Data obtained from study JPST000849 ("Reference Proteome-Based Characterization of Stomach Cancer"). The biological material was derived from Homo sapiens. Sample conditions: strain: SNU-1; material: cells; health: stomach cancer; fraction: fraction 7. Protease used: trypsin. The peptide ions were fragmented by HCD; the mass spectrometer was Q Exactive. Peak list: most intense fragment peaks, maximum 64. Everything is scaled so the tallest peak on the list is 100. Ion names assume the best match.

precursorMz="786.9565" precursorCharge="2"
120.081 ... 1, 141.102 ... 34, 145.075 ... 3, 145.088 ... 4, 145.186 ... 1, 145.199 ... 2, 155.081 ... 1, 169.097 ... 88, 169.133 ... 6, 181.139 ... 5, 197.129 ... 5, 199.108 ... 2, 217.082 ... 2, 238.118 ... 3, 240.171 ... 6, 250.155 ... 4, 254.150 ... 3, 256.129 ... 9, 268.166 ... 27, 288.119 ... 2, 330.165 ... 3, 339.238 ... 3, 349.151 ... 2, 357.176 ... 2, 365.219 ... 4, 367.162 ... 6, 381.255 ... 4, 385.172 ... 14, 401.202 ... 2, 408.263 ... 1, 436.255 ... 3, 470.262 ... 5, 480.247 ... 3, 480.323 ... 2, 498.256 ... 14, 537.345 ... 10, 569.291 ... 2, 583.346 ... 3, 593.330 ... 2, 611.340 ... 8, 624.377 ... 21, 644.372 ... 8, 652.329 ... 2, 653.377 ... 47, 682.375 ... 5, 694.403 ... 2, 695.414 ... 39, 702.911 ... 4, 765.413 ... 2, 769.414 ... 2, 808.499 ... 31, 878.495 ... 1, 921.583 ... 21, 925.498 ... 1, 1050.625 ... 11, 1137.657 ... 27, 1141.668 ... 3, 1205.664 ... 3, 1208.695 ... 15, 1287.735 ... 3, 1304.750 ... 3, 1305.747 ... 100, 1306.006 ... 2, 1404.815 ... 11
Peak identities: 181.139 is y1+ +R(+6.02), 381.255 is y3+ +LS, 480.323 is y4+ +V, 537.345 is y5+ +G, 624.377 is y6+ +S, 695.414 is y7+ +A, 808.499 is y8+ +L, 921.583 is y9+ +L, 1050.625 is y10+ +E, 1137.657 is y11+ +S, 1208.695 is y12+ +A, 653.377 is y13++ +P, 1404.815 is y14+ +V, 702.911 is y14++, 169.097 is b2+ +AP, 268.166 is b3+ +V, 365.219 is b4+ +P, 436.255 is b5+ +A, 652.329 is b7+ +SE, 765.413 is b8+ +L, 878.495 is b9+ +L, 1305.747 is b14+, 644.372 is y13-H2O++, 694.403 is y14-NH3++, 250.155 is b3-H2O+, 1287.735 is b14-H2O+, 141.102 is a2+, 240.171 is a3+, 408.263 is a5+, 169.133 is internal PV-CO, 197.129 is internal PV, 217.082 is internal SE, 238.118 is internal PAS-H2O, 256.129 is internal PAS, 288.119 is internal ASE, 330.165 is internal SEL, 385.172 is internal PASE, 401.202 is internal ASEL, 498.256 is internal PASEL, 611.340 is internal PASELL
First choice: APVPASELLASGVLSR(+6.02)
Assignment confidence: confident, 99%
Other contenders: none in contention
Modified residues: a heavy SILAC label on R16
Formula: C63[13C]6H119N19O22
Error: +0.4 ppm
Cleavages seen: 14 of 15
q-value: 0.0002
Source protein: Plectin (PLEC, Q15149)
Protein positions: 3447-3462
Order not shown by the fragments: A1-P2